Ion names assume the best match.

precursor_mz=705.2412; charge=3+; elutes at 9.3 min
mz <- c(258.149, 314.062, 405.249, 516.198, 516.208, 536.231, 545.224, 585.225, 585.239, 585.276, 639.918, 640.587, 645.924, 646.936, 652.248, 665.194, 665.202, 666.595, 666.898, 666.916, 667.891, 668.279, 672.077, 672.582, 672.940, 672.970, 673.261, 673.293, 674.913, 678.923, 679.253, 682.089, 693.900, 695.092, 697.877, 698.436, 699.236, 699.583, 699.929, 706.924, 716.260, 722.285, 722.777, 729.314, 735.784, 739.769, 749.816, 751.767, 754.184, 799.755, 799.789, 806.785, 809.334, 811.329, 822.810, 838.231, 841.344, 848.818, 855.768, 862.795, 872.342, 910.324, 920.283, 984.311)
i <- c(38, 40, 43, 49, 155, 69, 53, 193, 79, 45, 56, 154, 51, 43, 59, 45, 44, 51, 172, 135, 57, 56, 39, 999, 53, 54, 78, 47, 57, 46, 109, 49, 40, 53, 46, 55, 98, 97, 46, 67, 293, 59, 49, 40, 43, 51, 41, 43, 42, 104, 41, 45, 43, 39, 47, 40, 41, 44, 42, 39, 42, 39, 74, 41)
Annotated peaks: y(6) (722.285), y(11)++ (716.260), y(12)++ (799.755), y(15)+++ (666.898), b(4) (516.208), b(15)++ (984.311), y(2)-H2O (258.149), b(5)-H3PO4 (585.225), b(5)-H2O (665.194), b(7)-H3PO4 (811.329), parent-H3PO4+++ (672.582), parent-H2O+++ (699.236)
Best match: DREDS(+79.97)PERC(+57.02)S(+79.97)DSDEEK
Estimated probability: 0.80
Not ruled out: DREDS(+79.97)PERC(+57.02)SDS(+79.97)DEEK (confidence 0.10)
The site of the modification is ambiguous.
Species: Homo sapiens

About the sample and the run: The biological source of the sample is Homo sapiens. Conditions of this sample: strain: HEK293T; material: cell lysate; extract: TiO2 phosphopeptide enrichment. Cleavage enzyme: trypsin.